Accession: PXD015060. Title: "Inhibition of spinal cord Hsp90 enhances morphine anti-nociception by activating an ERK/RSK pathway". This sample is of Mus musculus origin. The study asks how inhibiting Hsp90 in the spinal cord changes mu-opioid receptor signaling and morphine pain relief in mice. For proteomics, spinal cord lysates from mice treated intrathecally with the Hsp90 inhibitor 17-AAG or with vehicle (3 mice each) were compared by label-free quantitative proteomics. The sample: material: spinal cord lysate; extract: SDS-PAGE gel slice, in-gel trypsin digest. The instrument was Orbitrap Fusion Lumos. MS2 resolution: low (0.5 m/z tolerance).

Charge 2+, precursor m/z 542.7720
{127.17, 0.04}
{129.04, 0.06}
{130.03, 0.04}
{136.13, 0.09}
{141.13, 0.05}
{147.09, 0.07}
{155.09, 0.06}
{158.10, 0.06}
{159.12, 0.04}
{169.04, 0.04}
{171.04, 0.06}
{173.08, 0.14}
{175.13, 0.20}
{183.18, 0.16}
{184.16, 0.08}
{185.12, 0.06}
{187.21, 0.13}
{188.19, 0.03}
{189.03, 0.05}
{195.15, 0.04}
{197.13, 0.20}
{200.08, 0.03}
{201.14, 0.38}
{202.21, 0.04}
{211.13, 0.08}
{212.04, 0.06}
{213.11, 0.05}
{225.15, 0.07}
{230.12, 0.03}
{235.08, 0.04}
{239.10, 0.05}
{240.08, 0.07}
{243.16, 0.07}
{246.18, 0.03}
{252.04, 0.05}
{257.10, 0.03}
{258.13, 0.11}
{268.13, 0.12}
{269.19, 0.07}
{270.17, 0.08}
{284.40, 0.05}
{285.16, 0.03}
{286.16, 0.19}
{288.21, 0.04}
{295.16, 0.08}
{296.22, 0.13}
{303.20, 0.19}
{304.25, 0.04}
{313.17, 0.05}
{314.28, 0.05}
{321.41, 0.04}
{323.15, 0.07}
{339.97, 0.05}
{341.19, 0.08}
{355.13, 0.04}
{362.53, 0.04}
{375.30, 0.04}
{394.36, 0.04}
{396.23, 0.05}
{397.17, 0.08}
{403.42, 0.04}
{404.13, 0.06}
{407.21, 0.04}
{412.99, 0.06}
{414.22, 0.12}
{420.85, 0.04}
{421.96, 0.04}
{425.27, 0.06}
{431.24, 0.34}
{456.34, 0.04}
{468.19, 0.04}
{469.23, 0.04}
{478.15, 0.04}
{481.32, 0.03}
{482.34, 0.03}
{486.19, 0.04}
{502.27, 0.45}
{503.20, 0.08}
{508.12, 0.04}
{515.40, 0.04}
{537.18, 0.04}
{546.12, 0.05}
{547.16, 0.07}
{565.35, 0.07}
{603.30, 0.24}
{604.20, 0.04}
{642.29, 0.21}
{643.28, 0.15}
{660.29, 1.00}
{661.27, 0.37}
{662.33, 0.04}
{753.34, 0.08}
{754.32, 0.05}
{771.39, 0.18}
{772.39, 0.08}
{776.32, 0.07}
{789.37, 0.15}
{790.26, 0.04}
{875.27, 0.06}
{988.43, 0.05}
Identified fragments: y1 = 175.13 | y2 = 303.20 | y3 = 431.24 | y4 = 502.27 | y5 = 603.30 | y6 = 660.29 | y7 = 789.37 | b2 = 225.15 | b3 = 296.22 | b4 = 425.27 | y1-NH3 = 158.10 | y2-NH3 = 286.16 | y3-NH3 = 414.22 | y6-H2O = 642.29 | y7-H2O = 771.39 | b4-H2O = 407.21 | b6-H2O = 565.35 | a2 = 197.13 | a3 = 268.13 | a4 = 397.17 | y4 isotope = 503.20 | y5 isotope = 604.20 | y6 isotope = 661.27 | y7 isotope = 790.26
Best match: (-nh3)-QLAEGTAQQR
Estimated probability: 99%
Chemical formula: C44H73N15O17
Theoretical neutral mass: 1083.5309 Da
Precursor error: -1.3 ppm
Intensity explained: 50%
Source protein: Plectin (Plec, Q9QXS1)
Stretches of unproven order: Q1-L2